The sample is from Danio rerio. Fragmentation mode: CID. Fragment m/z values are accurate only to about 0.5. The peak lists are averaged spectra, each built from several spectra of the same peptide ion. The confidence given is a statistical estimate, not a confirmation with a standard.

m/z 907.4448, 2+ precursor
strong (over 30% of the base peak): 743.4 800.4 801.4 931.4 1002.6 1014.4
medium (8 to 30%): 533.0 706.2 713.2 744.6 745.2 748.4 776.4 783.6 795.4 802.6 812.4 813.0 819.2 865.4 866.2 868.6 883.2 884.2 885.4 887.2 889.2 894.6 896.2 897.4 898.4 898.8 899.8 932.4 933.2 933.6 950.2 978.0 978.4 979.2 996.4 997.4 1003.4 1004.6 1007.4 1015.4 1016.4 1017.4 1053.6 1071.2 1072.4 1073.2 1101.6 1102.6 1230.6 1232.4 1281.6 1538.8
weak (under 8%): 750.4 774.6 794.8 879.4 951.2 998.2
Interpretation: M(+15.99)VSSYEVAMGPLGSITR
Assignment confidence: very strong
Molecular formula: C77H128N20O26S2 | Share of listed intensity explained: 53% | Cleavages seen: 8 of 16
Peaks accounted for: 743.4 -> y7+, 800.4 -> y8+, 931.4 -> y9+, 1002.6 -> y10+, 1101.6 -> y11+, 1230.6 -> y12+, 713.2 -> b6+, 812.4 -> b7+, 883.2 -> b8+, 1014.4 -> b9+, 1281.6 -> b12+, 1538.8 -> b15+, 865.4 -> b8-H2O+, 996.4 -> b9-H2O+, 898.4 -> p-H2O++, 744.6 -> y7+ isotope, 801.4 -> y8+ isotope, 884.2 -> b8+ isotope, 932.4 -> y9+ isotope, 1003.4 -> y10+ isotope, 1015.4 -> b9+ isotope